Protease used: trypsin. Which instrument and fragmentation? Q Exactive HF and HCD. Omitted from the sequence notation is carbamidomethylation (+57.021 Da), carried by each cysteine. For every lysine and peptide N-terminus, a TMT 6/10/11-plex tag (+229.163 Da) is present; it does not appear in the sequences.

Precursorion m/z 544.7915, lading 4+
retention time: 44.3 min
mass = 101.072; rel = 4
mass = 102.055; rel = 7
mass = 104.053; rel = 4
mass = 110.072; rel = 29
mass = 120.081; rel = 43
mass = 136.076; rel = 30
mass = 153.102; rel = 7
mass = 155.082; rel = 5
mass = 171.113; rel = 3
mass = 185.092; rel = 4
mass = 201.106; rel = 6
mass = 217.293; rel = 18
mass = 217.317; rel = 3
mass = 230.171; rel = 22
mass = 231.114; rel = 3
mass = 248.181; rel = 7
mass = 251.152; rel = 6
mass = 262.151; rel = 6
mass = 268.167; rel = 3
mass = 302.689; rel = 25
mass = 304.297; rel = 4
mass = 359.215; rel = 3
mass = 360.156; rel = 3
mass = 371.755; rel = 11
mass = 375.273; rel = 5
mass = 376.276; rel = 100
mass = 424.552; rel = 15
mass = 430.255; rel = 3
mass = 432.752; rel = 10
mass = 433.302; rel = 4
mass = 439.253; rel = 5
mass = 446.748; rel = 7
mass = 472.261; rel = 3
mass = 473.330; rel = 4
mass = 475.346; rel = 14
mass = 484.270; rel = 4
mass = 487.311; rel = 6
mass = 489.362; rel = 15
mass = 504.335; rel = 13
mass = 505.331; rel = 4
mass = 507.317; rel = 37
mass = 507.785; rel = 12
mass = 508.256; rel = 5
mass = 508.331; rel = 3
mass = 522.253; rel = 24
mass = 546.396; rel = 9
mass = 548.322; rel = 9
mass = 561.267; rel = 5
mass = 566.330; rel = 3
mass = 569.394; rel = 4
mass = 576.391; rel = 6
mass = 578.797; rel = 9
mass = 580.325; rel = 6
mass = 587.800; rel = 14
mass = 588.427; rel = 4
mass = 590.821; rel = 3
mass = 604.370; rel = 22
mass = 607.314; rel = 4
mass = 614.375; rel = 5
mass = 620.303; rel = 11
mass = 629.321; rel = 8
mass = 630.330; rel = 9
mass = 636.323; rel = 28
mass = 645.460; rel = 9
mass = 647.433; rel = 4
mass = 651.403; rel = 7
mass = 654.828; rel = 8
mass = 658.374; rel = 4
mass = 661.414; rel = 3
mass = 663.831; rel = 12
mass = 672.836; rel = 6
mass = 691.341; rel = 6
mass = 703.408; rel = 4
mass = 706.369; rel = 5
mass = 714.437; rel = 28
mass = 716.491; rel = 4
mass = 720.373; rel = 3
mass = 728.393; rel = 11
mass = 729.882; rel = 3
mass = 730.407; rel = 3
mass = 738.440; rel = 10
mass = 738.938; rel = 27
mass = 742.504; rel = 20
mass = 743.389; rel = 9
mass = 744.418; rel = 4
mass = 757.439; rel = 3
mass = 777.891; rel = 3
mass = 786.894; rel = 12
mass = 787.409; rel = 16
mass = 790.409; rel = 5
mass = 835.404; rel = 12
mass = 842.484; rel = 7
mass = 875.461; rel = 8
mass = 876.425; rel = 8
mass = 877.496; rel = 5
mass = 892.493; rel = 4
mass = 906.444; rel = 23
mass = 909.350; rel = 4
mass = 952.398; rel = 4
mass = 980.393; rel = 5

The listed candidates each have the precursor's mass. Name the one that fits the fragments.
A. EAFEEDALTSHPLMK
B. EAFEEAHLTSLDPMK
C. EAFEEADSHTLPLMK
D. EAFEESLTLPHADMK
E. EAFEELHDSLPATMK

EAFEEAHLTSLDPMK, listed as B. b and y ions with a match: 6 for A, 14 for B, 7 for C, 7 for D and 6 for E.

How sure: 0.99
Peak identities:
- immonium E, 102.055
- immonium M, 104.053
- immonium H, 110.072
- immonium F, 120.081
- tag ion, 230.171
- y3^2, 302.689
- b1, 359.215
- y1, 376.276
- b2, 430.255
- y2, 507.317
- b7^2, 522.253
- b8^2, 578.797
- y3, 604.370
- b9^2, 629.321
- b10-H2O^2, 663.831
- b10^2, 672.836
- b4, 706.369
- b11-H2O^2, 720.373
- b12-H2O^2, 777.891
- b12^2, 786.894
- b5, 835.404
- b6, 906.444